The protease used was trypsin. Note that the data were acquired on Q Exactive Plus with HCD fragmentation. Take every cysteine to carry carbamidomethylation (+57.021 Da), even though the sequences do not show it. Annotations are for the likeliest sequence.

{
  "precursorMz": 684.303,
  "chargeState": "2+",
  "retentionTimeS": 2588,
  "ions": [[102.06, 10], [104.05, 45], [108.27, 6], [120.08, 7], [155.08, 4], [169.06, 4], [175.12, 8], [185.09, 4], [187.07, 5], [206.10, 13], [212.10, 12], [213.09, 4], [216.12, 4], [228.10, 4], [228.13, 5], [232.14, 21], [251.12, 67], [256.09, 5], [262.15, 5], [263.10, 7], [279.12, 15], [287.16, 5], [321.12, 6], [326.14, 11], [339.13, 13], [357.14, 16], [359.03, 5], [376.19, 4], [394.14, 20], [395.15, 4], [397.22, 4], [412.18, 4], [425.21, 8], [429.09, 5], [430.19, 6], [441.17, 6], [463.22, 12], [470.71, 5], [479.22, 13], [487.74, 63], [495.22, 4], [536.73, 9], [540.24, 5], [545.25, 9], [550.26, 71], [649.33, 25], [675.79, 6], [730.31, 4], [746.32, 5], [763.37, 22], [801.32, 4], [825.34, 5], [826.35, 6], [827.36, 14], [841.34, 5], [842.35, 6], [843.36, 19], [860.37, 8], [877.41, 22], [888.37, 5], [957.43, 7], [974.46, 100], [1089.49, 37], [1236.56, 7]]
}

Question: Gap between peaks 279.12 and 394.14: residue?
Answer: Gap 115.02: aspartate (D), residue mass 115.03.

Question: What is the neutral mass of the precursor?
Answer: The expression (m/z − 1.00728) × 2 evaluates to 1366.591 Da.

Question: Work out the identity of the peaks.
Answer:
m/z 974.46: y9
m/z 550.26: y5
m/z 251.12: a2
m/z 487.74: y9++
m/z 104.05: M immonium
m/z 1089.49: y10
m/z 649.33: y6
m/z 763.37: y7
m/z 877.41: y8
m/z 394.14: b3
m/z 279.12: b2
m/z 479.22: y9-NH3++
m/z 463.22: y4
m/z 212.10: int(PN)
m/z 326.14: int(PNN)
m/z 536.73: y10-NH3++
m/z 545.25: y10++
m/z 175.12: y1
m/z 425.21: int(PNNV)
m/z 957.43: y9-NH3
m/z 263.10: int(FD)
m/z 1236.56: y11
m/z 120.08: F immonium
m/z 675.79: p-NH3++
m/z 441.17: int(DPNN)
m/z 262.15: y2
m/z 185.09: int(DP-CO)
m/z 213.09: int(DP)
m/z 801.32: b7-NH3
m/z 376.19: y3

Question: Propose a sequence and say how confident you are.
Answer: MFDPNNVSSNSR
Assignment confidence: 0.99